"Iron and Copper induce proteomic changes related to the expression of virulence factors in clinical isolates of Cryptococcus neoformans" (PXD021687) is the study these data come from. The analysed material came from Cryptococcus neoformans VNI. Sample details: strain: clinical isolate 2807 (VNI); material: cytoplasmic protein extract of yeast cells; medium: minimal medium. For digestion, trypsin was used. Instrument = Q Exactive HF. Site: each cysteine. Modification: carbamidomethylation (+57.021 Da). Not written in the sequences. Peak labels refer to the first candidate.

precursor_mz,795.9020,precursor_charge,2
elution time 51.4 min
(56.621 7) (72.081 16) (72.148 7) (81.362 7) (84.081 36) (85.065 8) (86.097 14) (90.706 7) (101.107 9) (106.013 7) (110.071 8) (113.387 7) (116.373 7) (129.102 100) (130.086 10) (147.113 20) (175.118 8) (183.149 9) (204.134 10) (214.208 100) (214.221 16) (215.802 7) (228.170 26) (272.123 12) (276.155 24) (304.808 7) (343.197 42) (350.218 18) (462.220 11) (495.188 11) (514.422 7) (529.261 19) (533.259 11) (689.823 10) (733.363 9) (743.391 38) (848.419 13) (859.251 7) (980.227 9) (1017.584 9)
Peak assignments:
mz,ion
147.113,y1 +K
276.155,y2 +E
462.220,y4 +GE
533.259,y5 +A
743.391,y7 +PL
228.170,b2 +KV
343.197,b3 +D
529.261,b5 +GE
848.419,b8 +GYV
129.102,y1-H2O
130.086,y1-NH3
101.107,a1
272.123,int VDG
72.081,Imm-V
84.081,Imm-K-NH3
86.097,Imm-L/I
Putative peptide: KVDGEGYVPLAGEEK (99%)
Chemical formula: C70H111N17O25
Calculated mass: 1589.7937 Da
Precursor error: -2.7 ppm
Share of listed intensity explained: 57%
Bond coverage: 8 of 14
Protein match: Elongator complex protein 2 (CNAG_03940, J9VP43)
Position in protein: 648-662
Taxon: Cryptococcus neoformans
Precursor neutral mass: 1589.789 Da